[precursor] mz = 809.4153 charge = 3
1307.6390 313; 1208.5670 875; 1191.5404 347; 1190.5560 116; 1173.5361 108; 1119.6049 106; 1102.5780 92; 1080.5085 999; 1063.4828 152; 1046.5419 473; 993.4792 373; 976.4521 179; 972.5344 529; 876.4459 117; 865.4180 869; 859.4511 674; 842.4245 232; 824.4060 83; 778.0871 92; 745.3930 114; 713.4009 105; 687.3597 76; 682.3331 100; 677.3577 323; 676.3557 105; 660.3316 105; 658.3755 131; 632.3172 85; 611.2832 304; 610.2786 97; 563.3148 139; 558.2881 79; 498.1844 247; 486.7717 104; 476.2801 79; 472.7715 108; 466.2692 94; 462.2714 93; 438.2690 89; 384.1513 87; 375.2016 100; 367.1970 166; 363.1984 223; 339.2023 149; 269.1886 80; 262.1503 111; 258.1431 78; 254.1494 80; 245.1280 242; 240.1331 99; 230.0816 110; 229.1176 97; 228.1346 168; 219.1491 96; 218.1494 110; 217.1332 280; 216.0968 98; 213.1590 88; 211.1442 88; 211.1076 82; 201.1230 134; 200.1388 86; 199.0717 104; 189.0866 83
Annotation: {"262.1503": "y2 +SR", "363.1984": "y3 +T", "476.2801": "y4 +L", "563.3148": "y5 +S", "677.3577": "y6 +N", "865.4180": "y8 +GM", "993.4792": "y9 +Q", "1080.5085": "y10 +S", "1208.5670": "y11 +Q", "1307.6390": "y12 +V", "189.0866": "b2 +TS", "658.3755": "b6", "859.4511": "b8 +SN", "972.5344": "b9 +I", "486.7717": "b9++", "1119.6049": "b10 +F", "660.3316": "y6-NH3", "976.4521": "y9-NH3", "1063.4828": "y10-NH3", "1190.5560": "y11-H2O", "1191.5404": "y11-NH3", "842.4245": "b8-NH3", "1102.5780": "b10-NH3", "200.1388": "internal NI-CO", "201.1230": "internal SL", "216.0968": "internal QS", "228.1346": "internal NI", "229.1176": "internal DL", "375.2016": "internal NIF"}
Best match: TSLKDLSNIFVQSQGMNSLTSR
Certainty: almost certain, 99%
Modified residues: none
Chemical formula: C102H172N30O36S
Calculated mass: 2425.2271 Da
Error: -1.3 ppm
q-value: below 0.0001
Source protein: AcrB/AcrD/AcrF family protein (CT2047, Q8KAV4)
Position in protein: 791-812
Order taken from the database: T1-S2, L3-L6, S7-N8, G15-M16, S21-R22

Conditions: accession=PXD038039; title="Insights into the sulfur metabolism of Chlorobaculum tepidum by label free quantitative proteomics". This sample is of Chlorobaculum tepidum TLS origin. Conditions of this sample: material: whole cell lysate; time: 20 hours post incubation. The protease used was trypsin. Fragmentation = HCD.